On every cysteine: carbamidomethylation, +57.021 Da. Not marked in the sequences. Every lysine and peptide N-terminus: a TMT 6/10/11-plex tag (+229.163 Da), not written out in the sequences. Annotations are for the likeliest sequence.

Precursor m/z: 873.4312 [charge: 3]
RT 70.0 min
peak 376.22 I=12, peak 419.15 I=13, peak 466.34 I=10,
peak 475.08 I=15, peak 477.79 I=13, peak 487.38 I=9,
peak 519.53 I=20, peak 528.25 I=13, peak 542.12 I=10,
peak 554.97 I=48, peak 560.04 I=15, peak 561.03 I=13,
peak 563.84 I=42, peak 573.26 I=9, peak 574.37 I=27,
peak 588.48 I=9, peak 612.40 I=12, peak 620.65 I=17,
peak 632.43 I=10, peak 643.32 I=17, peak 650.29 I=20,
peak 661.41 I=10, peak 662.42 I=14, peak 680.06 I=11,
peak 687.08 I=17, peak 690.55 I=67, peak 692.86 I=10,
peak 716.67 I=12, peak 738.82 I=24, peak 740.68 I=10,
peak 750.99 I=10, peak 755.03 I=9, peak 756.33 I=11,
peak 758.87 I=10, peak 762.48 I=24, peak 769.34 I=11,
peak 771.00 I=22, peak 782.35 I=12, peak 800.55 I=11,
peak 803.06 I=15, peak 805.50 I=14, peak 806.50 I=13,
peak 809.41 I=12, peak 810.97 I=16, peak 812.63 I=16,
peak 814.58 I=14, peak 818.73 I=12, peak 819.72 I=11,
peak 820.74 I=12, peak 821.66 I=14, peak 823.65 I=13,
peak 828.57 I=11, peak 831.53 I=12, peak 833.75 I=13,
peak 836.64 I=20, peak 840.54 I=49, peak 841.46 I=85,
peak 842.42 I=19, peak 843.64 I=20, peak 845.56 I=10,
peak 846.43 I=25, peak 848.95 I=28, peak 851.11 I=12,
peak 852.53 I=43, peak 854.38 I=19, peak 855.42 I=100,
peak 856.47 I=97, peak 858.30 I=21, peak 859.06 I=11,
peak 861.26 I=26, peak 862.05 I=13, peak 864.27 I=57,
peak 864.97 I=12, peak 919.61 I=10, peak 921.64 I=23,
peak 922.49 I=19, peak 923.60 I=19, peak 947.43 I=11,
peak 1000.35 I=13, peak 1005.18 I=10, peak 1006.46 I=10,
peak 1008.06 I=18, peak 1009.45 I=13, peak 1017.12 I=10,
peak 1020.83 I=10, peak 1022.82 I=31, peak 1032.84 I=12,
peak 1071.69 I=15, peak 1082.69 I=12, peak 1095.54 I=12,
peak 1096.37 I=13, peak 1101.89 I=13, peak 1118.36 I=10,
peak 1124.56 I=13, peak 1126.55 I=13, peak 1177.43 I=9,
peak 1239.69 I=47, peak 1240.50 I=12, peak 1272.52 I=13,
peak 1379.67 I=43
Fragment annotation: 376.22 y_1; 574.37 y_3; 661.41 y_4; 762.48 y_5; 1009.45 y_7; 1124.56 y_8; 1379.67 y_11; 690.55 y_11^2+; 782.35 y_13^2+; 477.79 b_7^2+; 1126.55 b_9; 563.84 b_9^2+; 1239.69 b_10; 620.65 b_10^2+; 805.50 b_14^2+; 848.95 b_15^2+; 1022.82 b_18^2+; 1071.69 b_19^2+; 1240.50 b_10 isotope
Candidate: AHSENEGTALPSADSCTSPTK
Match confidence: near certain
Chemical formula: C102[13C]8H178N28[15N]2O41S | Error: +0.8 ppm | Measured neutral mass: 2617.272 Da

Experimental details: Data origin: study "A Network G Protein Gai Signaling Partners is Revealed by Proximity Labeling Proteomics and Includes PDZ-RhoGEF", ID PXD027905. Derived from Homo sapiens. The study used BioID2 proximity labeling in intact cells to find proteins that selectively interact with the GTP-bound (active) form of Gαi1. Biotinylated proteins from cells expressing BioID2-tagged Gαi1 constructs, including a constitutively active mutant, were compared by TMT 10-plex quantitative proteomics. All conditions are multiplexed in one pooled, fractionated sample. Proteins were cut into peptides with trypsin. Spectra were recorded on Orbitrap Fusion using CID fragmentation. MS2 resolution: low (0.5 m/z tolerance).